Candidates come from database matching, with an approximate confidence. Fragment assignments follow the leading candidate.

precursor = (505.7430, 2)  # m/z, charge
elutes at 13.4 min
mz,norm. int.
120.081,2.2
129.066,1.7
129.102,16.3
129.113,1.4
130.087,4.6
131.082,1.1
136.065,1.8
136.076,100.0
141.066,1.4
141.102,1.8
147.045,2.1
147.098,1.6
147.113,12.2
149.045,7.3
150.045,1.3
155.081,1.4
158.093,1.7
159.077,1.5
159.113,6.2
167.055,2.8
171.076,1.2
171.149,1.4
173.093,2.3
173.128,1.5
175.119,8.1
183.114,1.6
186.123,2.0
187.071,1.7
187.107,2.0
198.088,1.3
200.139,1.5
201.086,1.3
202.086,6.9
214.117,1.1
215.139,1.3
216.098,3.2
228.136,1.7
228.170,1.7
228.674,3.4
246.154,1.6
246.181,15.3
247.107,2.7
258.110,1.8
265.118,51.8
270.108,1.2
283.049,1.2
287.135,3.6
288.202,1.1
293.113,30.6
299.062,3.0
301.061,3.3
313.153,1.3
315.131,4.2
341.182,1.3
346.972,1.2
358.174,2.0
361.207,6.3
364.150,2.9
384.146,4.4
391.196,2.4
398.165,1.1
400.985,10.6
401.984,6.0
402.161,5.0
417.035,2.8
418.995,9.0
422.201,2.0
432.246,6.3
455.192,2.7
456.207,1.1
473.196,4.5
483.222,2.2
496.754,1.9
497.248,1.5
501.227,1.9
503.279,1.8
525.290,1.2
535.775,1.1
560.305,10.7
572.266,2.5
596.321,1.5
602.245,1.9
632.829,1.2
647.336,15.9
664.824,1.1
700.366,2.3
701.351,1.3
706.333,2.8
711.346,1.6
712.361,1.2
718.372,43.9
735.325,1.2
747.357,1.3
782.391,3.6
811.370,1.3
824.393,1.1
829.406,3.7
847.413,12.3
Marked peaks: internal-GA at 129.07, y1-18 at 129.10, y1-17 at 130.09, internal-AS-28 at 131.08, immonium Y at 136.08, internal-AS-18 at 141.07, y1 at 147.11, internal-AS at 159.08, internal-EA-28 at 173.09, internal-AD at 187.07, internal-ASG-18 at 198.09, internal-EA at 201.09, internal-ASG at 216.10, y2-18 at 228.17, y2 at 246.18, internal-AAD at 258.11, a2 at 265.12, internal-ASGA at 287.14, b2 at 293.11, internal-GAAD at 315.13, y3 at 361.21, b3 at 364.15, y4 at 432.25, y5 at 503.28, y6 at 560.31, y7 at 647.34, y8-18 at 700.37, y8-17 at 701.35, y8 at 718.37, y9-18 at 829.41, y9 at 847.41
Shortlist:
1. YEASGAADVK [secure, 99%]
Mods: none; Formula: C43H67N11O17; Calculated monoisotopic mass: 1009.4716 Da; Mass error: -0.2 ppm; Matched intensity: 68%; Backbone bonds with an ion: 9 of 9; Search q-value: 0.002; Measured neutral mass: 1009.471 Da

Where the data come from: Protein cleavage by trypsin. Which instrument and fragmentation? Q Exactive HF and HCD.